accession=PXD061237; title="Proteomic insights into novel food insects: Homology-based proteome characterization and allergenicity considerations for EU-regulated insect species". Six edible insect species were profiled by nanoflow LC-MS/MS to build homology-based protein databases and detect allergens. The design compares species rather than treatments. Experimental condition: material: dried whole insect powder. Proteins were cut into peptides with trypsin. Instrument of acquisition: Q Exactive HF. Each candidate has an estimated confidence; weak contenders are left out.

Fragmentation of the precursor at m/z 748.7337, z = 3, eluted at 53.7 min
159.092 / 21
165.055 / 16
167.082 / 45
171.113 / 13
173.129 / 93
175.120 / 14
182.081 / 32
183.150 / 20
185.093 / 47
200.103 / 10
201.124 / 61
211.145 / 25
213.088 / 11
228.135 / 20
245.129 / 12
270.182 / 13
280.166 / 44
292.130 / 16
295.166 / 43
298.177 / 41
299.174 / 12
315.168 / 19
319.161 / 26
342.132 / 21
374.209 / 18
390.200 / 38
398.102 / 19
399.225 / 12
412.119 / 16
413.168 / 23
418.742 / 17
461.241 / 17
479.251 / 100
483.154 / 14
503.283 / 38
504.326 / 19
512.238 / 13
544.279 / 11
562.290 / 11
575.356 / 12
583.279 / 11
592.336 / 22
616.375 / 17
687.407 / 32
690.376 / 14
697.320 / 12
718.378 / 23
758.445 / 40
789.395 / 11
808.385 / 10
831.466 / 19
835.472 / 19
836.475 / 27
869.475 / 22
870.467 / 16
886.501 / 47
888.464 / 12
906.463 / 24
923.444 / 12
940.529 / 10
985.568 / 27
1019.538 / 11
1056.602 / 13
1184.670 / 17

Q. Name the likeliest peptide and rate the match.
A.
1. SINPDEAVAYGAAVQAAILAGDK (high)

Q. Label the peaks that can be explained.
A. 319.161 -> y3; 390.200 -> y4; 503.283 -> y5; 616.375 -> y6; 687.407 -> y7; 758.445 -> y8; 886.501 -> y9; 985.568 -> y10; 1056.602 -> y11; 1184.670 -> y13; 201.124 -> b2; 315.168 -> b3; 869.475 -> y9-17; 808.385 -> b8-18; 173.129 -> a2; 200.103 -> int. GAA; 292.130 -> int. AYG; 299.174 -> int. AVQ; 342.132 -> int. PDE; 413.168 -> int. PDEA; 512.238 -> int. PDEAV